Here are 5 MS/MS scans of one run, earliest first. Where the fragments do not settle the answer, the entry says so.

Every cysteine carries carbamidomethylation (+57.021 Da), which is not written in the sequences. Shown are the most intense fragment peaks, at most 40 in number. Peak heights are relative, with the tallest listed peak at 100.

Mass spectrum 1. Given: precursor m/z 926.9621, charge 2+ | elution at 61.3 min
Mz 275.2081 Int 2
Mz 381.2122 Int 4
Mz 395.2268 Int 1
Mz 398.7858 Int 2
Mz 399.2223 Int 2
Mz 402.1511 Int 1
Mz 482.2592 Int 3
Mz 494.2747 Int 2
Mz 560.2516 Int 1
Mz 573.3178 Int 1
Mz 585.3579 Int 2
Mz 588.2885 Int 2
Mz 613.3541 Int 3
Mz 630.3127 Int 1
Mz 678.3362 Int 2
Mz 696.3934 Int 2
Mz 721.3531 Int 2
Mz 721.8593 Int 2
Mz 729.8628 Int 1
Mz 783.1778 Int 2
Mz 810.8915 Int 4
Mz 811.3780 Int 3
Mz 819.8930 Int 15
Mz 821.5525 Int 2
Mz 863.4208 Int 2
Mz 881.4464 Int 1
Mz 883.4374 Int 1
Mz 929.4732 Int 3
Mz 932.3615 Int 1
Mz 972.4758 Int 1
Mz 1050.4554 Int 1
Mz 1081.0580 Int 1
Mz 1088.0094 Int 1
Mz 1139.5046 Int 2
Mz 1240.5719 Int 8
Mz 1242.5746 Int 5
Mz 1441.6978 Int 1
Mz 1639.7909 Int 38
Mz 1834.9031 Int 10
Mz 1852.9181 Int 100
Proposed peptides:
1) TLPTSLTEEGQEEYKK (probable, 90%)
Assigned peaks:
1852.9181: p
819.8930: y14++
1240.5719: y10
810.8915: y14-H2O++
613.3541: b6
811.3780: y14-NH3++
482.2592: b5-H2O
275.2081: y2
863.4208: y7-H2O
585.3579: a6
696.3934: b7-H2O
1139.5046: y9
678.3362: y5-H2O
395.2268: b4-H2O
972.4758: b9
881.4464: y7

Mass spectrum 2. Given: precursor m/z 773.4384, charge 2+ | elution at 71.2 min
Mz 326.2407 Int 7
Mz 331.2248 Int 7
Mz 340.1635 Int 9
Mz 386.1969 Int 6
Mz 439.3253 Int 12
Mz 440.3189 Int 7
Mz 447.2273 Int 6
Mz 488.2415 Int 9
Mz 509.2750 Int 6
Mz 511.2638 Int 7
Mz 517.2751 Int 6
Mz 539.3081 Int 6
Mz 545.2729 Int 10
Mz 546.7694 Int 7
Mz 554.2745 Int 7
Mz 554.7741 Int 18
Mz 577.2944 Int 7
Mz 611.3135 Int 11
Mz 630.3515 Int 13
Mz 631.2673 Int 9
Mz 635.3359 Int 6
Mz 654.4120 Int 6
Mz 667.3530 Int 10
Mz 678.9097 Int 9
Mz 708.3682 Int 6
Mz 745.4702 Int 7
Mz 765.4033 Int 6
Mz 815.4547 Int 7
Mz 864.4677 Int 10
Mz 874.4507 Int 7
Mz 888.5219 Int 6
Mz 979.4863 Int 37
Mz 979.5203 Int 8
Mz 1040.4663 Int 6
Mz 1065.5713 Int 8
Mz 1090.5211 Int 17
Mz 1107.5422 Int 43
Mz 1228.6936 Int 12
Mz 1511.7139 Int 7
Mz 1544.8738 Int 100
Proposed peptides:
1) VLLLQN(deam)GNFNTAIK (likely, 75%)
2) other (unlikely, 25%)
Assigned peaks:
1107.5422: y10
979.4863: y9
1090.5211: y10-NH3
439.3253: b4
864.4677: y8
545.2729: y10-H2O++
667.3530: y12++
326.2407: b3
554.2745: y10++

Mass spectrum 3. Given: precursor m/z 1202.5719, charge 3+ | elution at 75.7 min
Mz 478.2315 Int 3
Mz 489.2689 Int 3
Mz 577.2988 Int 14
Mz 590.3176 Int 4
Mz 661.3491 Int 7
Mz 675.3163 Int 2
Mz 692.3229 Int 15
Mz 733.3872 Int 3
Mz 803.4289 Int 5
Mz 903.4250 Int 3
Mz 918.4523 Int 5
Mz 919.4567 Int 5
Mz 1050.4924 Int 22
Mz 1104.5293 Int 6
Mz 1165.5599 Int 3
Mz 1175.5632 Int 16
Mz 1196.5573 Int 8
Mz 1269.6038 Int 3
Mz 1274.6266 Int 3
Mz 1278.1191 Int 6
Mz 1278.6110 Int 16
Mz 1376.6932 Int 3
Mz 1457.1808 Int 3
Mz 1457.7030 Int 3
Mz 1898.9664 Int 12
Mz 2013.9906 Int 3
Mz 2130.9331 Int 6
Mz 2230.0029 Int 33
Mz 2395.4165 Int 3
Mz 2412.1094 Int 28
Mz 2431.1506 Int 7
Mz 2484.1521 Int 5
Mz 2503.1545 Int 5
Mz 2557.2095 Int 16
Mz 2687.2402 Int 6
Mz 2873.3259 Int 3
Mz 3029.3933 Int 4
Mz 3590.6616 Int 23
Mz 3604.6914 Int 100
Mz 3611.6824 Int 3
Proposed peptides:
1) TAAAYVDPNFPENNSDPVNNVTVAWDAAATNEVK as its M+1 isotope (likely, 80%)
2) other (unlikely, 20%)
Assigned peaks:
3604.6914: p
2230.0029: b21
2412.1094: b23-H2O
1050.4924: b10
1175.5632: y11
1278.6110: y24++ iso1
692.3229: b7
577.2988: b6
1898.9664: y18
1196.5573: p-NH3+++
661.3491: y6
1104.5293: y10
2687.2402: b25
2130.9331: b20
1278.1191: y24++
919.4567: y9 iso1
803.4289: y8
918.4523: y9
2484.1521: b24-NH3
590.3176: y5
2013.9906: y19
478.2315: b5
1274.6266: y12
1269.6038: y24-NH3++
1457.7030: y14-NH3
489.2689: y4
903.4250: b9
1457.1808: y27++
2873.3259: b27

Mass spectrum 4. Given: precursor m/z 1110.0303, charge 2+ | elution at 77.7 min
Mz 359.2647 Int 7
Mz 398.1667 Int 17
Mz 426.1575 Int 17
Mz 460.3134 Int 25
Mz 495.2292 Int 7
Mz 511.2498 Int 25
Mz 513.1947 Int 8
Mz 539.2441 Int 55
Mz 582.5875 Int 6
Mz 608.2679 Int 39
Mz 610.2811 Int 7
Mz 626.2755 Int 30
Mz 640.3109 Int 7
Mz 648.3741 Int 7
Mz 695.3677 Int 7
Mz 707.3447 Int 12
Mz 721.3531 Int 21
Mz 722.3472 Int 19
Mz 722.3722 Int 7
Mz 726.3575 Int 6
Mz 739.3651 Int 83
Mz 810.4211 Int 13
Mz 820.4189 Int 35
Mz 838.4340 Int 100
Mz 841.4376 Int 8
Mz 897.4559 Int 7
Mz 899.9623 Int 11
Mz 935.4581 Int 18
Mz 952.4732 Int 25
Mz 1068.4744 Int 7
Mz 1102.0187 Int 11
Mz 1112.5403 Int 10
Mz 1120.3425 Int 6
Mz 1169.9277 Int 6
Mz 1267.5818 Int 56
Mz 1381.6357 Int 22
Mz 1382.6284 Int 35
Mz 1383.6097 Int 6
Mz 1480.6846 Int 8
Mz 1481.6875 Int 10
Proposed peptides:
1) D(-h2o)GGDVISLVNPDDYEGMTVLK (unlikely, 20%)
2) DGGD(-h2o)VISLVNPDDYEGMTVLK (unlikely, 20%)
3) other (possible, 60%)
Same sequence; the site is what is uncertain.
Assigned peaks (best match):
838.4340: b9
739.3651: b8
1267.5818: y11
539.2441: b6
608.2679: b7-H2O
820.4189: b9-H2O
1382.6284: y12 iso1
626.2755: b7
511.2498: a6
460.3134: y4
952.4732: b10
1381.6357: y12
721.3531: b8-H2O
935.4581: b10-NH3
398.1667: a5
426.1575: b5
1481.6875: y13 iso1
1480.6846: y13
359.2647: y3
897.4559: y16++
648.3741: y6

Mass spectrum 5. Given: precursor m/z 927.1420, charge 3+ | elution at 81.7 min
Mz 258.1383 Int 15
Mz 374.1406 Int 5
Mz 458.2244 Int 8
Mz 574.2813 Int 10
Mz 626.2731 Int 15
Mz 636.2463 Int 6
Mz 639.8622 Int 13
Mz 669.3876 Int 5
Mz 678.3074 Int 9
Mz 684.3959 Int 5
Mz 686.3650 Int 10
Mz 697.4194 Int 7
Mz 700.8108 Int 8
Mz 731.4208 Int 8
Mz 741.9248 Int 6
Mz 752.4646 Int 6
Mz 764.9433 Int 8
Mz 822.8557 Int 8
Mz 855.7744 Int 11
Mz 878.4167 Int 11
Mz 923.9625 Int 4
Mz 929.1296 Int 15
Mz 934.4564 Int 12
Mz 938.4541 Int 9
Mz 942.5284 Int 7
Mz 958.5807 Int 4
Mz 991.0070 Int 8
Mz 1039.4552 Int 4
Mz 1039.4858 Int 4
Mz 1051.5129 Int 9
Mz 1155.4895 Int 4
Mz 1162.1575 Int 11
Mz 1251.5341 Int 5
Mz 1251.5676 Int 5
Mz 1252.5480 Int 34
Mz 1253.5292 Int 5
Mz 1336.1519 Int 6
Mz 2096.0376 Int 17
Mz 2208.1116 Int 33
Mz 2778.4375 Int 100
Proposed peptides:
1) LTNEILN(deam)LLVEKFPDGYDDSDVIR (likely, 70%)
2) LTNEILNLLVEKFPDGYDDSDVIR as its M+1 isotope (unlikely, 20%)
Deamidation and a 13C precursor both add about 1 Da.
Assigned peaks (best match):
2096.0376: y18
626.2731: y11++
934.4564: y16++
458.2244: b4
764.9433: b13++
991.0070: y17++
1251.5341: y11
684.3959: b6
1039.4552: y9

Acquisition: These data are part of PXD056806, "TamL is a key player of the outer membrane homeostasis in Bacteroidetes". Sample origin: Flavobacterium johnsoniae. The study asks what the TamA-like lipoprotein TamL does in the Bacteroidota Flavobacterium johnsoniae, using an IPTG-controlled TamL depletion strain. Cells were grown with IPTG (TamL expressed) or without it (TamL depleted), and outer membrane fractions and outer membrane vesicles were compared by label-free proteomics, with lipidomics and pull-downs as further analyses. Sample details: medium: CYE medium. Protease used: trypsin. Analysis was carried out on timsTOF Pro.